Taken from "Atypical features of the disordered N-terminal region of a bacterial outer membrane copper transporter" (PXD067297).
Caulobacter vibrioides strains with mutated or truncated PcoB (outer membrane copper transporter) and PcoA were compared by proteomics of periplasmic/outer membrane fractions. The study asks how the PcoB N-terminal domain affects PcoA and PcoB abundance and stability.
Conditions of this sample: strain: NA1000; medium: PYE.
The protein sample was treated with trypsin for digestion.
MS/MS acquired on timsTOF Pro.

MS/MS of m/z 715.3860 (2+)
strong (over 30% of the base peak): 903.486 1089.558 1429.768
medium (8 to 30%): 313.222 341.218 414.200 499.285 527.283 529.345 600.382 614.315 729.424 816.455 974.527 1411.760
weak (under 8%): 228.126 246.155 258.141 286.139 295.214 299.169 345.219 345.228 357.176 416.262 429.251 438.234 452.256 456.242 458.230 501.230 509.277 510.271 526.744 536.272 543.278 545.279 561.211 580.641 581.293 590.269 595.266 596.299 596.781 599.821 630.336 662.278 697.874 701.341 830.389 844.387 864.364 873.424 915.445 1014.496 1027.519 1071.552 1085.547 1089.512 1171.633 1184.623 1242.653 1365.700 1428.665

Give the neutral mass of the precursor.
With 1.00728 as the proton mass, (m/z − 1.00728) × 2 = 1428.757 Da.

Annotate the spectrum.
| m/z | ion |
|---|---|
| 246.155 | y(2) |
| 286.139 | GID internal |
| 313.222 | a(4) |
| 341.218 | b(4) |
| 345.228 | y(3) |
| 357.176 | GIDA internal |
| 416.262 | y(4) |
| 438.234 | b(5)-H2O |
| 456.242 | b(5) |
| 499.285 | a(6) |
| 509.277 | b(6)-H2O |
| 527.283 | b(6) |
| 529.345 | y(5) |
| 536.272 | y(11)-H2O^2 |
| 545.279 | y(11)^2 |
| 596.299 | b(7)-H2O |
| 600.382 | y(6) |
| 614.315 | b(7) |
| 630.336 | y(13)^2 |
| 701.341 | b(8) |
| 729.424 | y(7) |
| 816.455 | y(8) |
| 830.389 | b(9) |
| 903.486 | y(9) |
| 974.527 | y(10) |
| 1014.496 | b(11) |
| 1071.552 | y(11)-H2O |
| 1085.547 | b(12) |
| 1089.558 | y(11) |
| 1184.623 | b(13) |
| 1429.768 | parent |

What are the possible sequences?
GLGIDASSEALAVAR
Confidence: 0.99
Other contenders: n/a